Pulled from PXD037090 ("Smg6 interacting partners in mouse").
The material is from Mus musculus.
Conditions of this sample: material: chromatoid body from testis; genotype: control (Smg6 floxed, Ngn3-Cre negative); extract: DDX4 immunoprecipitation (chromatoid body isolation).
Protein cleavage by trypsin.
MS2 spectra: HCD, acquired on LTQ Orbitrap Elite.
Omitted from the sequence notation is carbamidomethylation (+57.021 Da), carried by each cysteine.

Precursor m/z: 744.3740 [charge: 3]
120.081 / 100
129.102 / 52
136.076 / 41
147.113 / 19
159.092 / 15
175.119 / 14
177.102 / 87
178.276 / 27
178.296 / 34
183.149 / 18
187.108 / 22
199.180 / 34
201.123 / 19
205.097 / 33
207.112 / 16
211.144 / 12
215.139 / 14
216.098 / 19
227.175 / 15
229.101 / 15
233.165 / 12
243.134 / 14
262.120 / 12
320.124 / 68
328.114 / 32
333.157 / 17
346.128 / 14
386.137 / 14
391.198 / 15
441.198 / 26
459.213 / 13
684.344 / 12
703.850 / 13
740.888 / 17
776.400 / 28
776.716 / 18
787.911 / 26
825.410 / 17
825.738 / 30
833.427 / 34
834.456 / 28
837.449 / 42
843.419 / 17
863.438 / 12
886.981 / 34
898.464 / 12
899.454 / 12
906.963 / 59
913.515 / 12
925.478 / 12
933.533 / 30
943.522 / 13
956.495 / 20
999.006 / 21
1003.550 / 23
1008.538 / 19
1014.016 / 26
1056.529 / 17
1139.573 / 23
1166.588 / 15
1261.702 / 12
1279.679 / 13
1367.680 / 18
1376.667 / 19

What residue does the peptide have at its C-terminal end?
K, that is, lysine.

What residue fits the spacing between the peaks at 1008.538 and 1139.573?
Observed 131.035, residue mass 131.040, matched to methionine (M).

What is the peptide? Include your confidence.
GFDVFNALDLMENKTFLEK (high)

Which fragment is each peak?
120.08 → imm F
129.10 → y1-H2O
147.11 → y1
177.10 → a2
205.10 → b2
320.12 → b3
333.16 → int FNA
684.34 → y11++
740.89 → y12++
776.40 → y13++
833.43 → y14++
898.46 → y15-NH3++
906.96 → y15++
956.50 → y16++
1008.54 → y8
1014.02 → y17++
1139.57 → y9
1367.68 → y11